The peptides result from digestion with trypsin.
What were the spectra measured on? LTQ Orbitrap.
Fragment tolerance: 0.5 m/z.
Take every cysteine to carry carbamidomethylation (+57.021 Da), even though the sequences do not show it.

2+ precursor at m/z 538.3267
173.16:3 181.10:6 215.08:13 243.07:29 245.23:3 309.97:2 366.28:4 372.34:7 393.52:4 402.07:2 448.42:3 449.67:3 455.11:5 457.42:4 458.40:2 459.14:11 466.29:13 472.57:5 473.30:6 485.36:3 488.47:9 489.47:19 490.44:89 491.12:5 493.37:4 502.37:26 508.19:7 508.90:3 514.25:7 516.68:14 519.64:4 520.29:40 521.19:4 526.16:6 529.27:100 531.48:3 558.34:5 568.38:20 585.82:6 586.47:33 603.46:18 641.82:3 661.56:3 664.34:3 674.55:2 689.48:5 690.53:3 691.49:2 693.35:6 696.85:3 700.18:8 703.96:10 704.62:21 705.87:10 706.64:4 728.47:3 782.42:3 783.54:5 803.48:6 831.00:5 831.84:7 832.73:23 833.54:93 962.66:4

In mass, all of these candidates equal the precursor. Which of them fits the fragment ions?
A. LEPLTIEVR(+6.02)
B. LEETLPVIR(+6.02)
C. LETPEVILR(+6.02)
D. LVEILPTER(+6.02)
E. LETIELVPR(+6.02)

B
b and y ions matched to peaks: 4 for A, 13 for B, 6 for C, 6 for D and 10 for E.

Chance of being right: 99%
Ions assigned:
m/z 181.10: y(1)
m/z 215.08: a(2)
m/z 243.07: b(2)
m/z 372.34: b(3)
m/z 393.52: y(3)
m/z 490.44: y(4)
m/z 529.27: parent-H2O²⁺
m/z 568.38: b(5)-H2O
m/z 586.47: b(5)
m/z 603.46: y(5)
m/z 704.62: y(6)
m/z 782.42: b(7)
m/z 833.54: y(7)
m/z 962.66: y(8)